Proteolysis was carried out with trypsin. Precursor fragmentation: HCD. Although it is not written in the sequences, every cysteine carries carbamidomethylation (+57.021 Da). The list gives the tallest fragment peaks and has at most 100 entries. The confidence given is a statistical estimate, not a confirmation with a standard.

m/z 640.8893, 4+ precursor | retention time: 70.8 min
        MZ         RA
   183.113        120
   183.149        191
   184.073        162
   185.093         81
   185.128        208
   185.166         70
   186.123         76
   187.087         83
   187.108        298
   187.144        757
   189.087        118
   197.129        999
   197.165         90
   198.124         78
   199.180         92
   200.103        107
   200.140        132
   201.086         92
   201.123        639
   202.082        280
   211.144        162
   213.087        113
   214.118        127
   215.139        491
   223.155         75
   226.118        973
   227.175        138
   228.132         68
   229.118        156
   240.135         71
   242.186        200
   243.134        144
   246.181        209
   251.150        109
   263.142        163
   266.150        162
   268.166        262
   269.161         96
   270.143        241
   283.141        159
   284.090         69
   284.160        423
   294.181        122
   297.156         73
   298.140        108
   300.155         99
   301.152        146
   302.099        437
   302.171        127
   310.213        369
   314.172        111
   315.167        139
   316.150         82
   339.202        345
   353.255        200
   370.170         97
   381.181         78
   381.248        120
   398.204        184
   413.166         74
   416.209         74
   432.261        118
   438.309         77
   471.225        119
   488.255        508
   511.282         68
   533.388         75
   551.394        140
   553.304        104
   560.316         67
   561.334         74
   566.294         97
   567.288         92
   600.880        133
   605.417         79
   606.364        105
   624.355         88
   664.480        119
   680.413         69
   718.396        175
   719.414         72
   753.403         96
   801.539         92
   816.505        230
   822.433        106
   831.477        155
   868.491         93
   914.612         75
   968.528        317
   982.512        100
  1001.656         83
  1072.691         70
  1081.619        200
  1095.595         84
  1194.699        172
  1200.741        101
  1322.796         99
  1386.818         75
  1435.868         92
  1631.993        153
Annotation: 246.181 is y(2) | 432.261 is y(3) | 560.316 is y(4) | 718.396 is y(6) | 831.477 is y(7) | 968.528 is y(8) | 1081.619 is y(9) | 1194.699 is y(10) | 1322.796 is y(11) | 1435.868 is y(12) | 1631.993 is y(14) | 816.505 is y(14)^2 | 215.139 is b(2) | 302.171 is b(3) | 197.129 is b(2)-H2O | 284.160 is b(3)-H2O | 187.144 is a(2) | 283.141 is int SVN-H2O | 297.156 is int NSL-H2O | 301.152 is int SVN | 310.213 is int LPV | 315.167 is int NSL | 438.309 is int PVLK | 551.394 is int PVLKL | 664.480 is int PVLKLL
Matches: {"ITSVNSLTLPVLKLLHLSAQWVK": "99%"}
Elemental formula: C120H202N30O31
Monoisotopic mass: 2559.5152 Da
Mass error: +5.0 ppm
Matched intensity: 35%
Bonds covered: 13 of 22
Order not shown by the fragments: I1-T2, V4-L9, P10-V11, S18-A19, V22-K23